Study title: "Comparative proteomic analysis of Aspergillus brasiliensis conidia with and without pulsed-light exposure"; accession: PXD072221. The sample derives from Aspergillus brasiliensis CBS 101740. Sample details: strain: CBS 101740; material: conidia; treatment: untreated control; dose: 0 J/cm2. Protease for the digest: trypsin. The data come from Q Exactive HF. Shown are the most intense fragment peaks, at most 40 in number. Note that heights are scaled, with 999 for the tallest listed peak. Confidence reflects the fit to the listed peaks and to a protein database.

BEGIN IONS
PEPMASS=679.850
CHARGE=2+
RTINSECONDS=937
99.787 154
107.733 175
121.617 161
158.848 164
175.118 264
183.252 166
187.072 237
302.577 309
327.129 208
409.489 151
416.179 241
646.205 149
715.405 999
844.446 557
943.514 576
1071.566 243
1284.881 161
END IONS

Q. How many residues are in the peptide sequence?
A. Length: 13 residues.

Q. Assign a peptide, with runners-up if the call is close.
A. DATGAVEPTDVKR (99%)

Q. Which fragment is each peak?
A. 175.118: y_1; 187.072: b_2; 327.129: b_4-H2O; 416.179: b_5; 715.405: y_6; 844.446: y_7; 943.514: y_8; 1071.566: y_10

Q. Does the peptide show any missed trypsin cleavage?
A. No cut occurred after K12, so the count is 1.

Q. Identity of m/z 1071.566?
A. The peak at m/z 1071.566 is the ion y_10, which here means the last 10 residues (GAVEPTDVKR), charge 1+.

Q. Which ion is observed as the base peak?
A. m/z 715.405 = y_6; the last 6 residues (PTDVKR), charge 1+.